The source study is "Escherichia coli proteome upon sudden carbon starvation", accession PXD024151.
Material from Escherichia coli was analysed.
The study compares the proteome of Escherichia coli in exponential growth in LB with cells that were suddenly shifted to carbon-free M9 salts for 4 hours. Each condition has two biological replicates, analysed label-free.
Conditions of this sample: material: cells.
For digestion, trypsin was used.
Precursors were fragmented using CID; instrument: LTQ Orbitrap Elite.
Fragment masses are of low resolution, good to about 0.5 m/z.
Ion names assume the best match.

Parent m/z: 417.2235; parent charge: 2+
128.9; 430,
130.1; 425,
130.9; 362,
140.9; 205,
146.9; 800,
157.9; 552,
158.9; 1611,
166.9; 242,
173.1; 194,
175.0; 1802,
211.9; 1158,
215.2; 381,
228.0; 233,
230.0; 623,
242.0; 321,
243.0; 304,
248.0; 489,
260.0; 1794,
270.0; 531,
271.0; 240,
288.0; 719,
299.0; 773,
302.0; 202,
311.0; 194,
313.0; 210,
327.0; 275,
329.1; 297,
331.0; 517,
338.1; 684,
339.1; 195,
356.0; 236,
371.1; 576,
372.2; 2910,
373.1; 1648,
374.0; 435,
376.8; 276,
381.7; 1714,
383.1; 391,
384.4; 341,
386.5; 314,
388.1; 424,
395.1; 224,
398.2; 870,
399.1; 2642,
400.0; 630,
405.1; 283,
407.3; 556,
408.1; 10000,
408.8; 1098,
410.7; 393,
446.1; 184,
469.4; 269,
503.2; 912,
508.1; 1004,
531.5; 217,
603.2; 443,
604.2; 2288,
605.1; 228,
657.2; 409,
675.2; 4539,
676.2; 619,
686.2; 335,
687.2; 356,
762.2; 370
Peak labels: {"y1 +K": 146.9, "y2 +L": 260.0, "y3 +Q": 388.1, "y4 +D": 503.2, "y5 +T": 604.2, "y6 +A": 675.2, "y7 +S": 762.2, "y7^2": 381.7, "b2 +AS": 158.9, "b3 +A": 230.0, "b4 +T": 331.0, "b5 +D": 446.1, "b7 +QL": 687.2, "y1-H2O": 128.9, "y2-H2O": 242.0, "y6-H2O": 657.2, "b2-H2O": 140.9, "b3-H2O": 211.9, "b4-H2O": 313.0, "prec-H2O^2": 408.1, "y5 13C": 605.1, "y6 13C": 676.2}
Candidates, best first:
1. ASATDQLK 99%
Modifications: none
Theoretical neutral mass: 832.4290 Da
Matched intensity: 54%
Protein's organism: Escherichia coli